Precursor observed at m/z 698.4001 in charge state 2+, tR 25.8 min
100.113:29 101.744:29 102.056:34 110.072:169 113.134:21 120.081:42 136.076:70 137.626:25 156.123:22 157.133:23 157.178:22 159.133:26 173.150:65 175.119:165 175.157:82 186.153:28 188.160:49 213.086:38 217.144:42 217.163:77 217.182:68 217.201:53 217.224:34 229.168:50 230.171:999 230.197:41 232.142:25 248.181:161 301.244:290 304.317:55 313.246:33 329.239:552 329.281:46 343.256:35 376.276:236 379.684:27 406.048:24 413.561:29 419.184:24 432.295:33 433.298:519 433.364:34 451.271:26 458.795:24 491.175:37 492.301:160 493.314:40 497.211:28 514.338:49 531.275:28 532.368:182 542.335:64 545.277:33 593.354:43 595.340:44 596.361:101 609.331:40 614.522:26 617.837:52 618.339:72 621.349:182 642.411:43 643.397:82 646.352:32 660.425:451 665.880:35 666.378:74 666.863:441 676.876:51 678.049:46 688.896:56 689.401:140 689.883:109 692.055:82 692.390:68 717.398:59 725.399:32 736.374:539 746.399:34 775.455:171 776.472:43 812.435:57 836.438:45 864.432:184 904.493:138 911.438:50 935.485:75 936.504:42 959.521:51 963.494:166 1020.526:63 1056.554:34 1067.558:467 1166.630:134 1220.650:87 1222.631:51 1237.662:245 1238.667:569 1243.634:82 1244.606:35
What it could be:
  (tmt)-VYEDRQK(tmt) (confidence 0.70)
  (tmt)-VYEDQRK(tmt) (confidence 0.15)
Two adjacent residues could be the other way round.
Interpreted peaks, assuming the first:
- 102.056: imm. E
- 136.076: imm. Y
- 230.171: cleaved tag
- 301.244: a1
- 329.239: b1
- 376.276: y1
- 492.301: b2
- 593.354: a3
- 621.349: b3
- 643.397: y3-17
- 660.425: y3
- 689.401: prec-18^2
- 689.883: prec-17^2
- 736.374: b4
- 775.455: y4
- 904.493: y5
- 1020.526: b6
- 1067.558: y6

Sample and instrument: The material is from Rattus norvegicus. Recorded for this sample: material: adenohypophysis; multiplexed conditions: negative control and GnRH (gonadorelin) treated. Digestion protease: trypsin. Data were collected with HCD fragmentation on Q Exactive HF.